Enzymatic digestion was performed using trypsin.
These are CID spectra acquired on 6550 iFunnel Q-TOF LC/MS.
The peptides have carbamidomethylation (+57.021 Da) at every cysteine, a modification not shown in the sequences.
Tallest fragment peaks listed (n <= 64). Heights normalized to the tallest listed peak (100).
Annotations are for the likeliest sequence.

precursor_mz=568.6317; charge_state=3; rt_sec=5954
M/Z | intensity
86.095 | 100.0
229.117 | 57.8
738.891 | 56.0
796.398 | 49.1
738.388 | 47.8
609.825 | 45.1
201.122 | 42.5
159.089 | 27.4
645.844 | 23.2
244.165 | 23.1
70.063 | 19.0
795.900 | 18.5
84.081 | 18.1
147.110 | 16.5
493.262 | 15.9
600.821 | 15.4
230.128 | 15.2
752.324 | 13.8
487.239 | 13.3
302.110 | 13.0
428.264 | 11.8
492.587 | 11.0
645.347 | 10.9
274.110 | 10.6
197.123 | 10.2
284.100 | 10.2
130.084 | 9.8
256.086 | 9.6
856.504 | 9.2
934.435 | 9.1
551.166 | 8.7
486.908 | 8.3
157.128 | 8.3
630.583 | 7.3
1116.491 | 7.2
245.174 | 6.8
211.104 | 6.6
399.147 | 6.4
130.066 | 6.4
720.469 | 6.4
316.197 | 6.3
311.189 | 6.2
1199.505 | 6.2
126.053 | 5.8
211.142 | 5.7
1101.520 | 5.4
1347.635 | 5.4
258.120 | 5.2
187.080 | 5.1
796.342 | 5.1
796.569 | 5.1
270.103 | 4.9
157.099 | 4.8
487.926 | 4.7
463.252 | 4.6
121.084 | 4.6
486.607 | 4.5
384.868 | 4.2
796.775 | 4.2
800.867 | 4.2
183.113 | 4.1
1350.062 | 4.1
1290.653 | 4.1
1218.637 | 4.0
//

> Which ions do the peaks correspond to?
70.06 imm(P), 84.08 imm(K-NH3), 86.10 imm(L/I), 130.08 y1-NH3, 159.09 imm(W), 201.12 a2, 211.10 b2-H2O, 211.14 int LP, 229.12 b2, 244.17 y2, 428.26 y7++, 600.82 y10-H2O++, 609.83 y10++, 645.35 y11++, 738.39 y12++, 738.89 y12++ iso1, 795.90 y13++, 1218.64 y10, 1347.64 b11

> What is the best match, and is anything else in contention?
LDWADTFHLFTLPK (prob. 0.99)

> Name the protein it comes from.
Protein SRG1 (L484_015629, W9QY27, Morus notabilis), residues 143 to 156.